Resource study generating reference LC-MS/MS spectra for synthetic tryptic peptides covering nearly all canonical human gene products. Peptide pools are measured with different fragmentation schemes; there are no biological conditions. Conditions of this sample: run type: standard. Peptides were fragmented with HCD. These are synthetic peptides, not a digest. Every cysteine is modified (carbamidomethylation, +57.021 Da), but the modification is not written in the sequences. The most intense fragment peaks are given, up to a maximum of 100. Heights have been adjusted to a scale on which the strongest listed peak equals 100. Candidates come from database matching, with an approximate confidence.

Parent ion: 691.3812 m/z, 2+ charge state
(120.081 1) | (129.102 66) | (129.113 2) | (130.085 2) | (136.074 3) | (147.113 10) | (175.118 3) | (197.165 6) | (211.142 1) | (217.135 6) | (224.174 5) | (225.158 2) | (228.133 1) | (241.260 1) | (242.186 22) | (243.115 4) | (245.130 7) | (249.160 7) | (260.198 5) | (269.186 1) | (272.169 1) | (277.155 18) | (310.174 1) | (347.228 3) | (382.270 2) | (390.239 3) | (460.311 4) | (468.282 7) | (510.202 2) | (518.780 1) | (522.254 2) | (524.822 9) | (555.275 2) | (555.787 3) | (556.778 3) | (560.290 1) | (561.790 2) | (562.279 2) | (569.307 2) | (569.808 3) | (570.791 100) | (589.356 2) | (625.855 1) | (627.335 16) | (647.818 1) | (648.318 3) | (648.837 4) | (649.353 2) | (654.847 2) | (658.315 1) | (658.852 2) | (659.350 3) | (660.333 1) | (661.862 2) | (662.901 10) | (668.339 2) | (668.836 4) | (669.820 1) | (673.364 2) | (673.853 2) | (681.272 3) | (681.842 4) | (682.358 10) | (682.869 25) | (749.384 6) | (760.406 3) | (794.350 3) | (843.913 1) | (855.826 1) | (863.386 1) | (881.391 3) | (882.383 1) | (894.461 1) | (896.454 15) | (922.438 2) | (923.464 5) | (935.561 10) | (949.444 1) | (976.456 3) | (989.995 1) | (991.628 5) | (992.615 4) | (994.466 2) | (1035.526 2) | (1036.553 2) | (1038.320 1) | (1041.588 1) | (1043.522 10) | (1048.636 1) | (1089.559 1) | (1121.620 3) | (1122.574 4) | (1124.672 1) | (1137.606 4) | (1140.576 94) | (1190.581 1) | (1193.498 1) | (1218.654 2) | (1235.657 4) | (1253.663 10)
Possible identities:
1. KLPFFCELSIK (prob. 99%)
Modifications: only the fixed ones | Elemental formula: C66H104N14O16S | Intensity explained: 67% | Bond coverage: 10 of 10 | Residues the ladder does not order: none
Assigned peaks:
mz,ion
120.081,immonium F
129.102,y1-H2O
130.085,y1-NH3
147.113,y1
211.142,internal LP
217.135,internal PF-CO
224.174,b2-H2O
225.158,b2-NH3
242.186,b2
245.130,internal PF
260.198,y2
347.228,y3
460.311,y4
561.790,b9²⁺
562.279,y9-NH3²⁺
570.791,y9²⁺
589.356,y5
627.335,y10²⁺
681.272,internal PFFCE
682.869,precursor-NH3²⁺
749.384,y6
794.350,internal PFFCEL
896.454,y7
922.438,b7
1035.526,b8
1043.522,y8
1122.574,b9
1140.576,y9
1235.657,b10
1253.663,y10